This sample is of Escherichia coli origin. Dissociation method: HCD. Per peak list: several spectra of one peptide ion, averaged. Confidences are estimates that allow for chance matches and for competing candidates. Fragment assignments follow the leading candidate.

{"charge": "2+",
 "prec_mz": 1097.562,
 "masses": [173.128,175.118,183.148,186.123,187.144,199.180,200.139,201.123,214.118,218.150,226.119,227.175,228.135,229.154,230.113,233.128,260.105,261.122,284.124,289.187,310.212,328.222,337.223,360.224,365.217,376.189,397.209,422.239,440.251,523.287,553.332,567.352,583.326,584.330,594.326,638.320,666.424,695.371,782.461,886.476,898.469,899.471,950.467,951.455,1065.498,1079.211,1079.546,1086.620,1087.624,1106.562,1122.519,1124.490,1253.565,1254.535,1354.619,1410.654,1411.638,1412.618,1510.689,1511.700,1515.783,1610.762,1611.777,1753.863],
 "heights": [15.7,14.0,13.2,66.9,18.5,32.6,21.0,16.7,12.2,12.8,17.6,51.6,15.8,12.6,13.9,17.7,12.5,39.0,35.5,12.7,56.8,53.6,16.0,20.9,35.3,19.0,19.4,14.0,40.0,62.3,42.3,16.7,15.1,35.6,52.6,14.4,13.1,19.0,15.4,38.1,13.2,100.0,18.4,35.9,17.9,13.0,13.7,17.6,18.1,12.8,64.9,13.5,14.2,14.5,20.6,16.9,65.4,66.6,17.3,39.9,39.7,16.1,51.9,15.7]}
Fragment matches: 218.150: y2, 289.187: y3, 360.224: y4, 523.287: y5, 638.320: y6, 951.455: y10, 1065.498: y11, 1122.519: y12, 1253.565: y13, 1354.619: y14, 1411.638: y15, 1510.689: y16, 1753.863: y19, 227.175: b2, 328.222: b3, 200.139: y2-H2O, 201.123: y2-NH3, 310.212: b3-H2O, 567.352: b6-H2O, 666.424: b7-H2O, 199.180: a2, 214.118: internal-AAA
Candidate: IITIGSVVGTMGNGGQAN[+0.9840]YAAAK, fairly confident; or IITIGSVVGTMGN[+0.9840]GGQANYAAAK, doubtful
Formula: C94H156N26O32S
Explained intensity: 37%
Backbone bonds with an ion: 15 of 22
From protein: 3-oxoacyl-[acyl-carrier-protein] reductase FabG (fabG, P0AEK2)
Location: 133-155
Species: Escherichia coli
Stretches of unproven order: G5-V7, G14-A17, A22-K23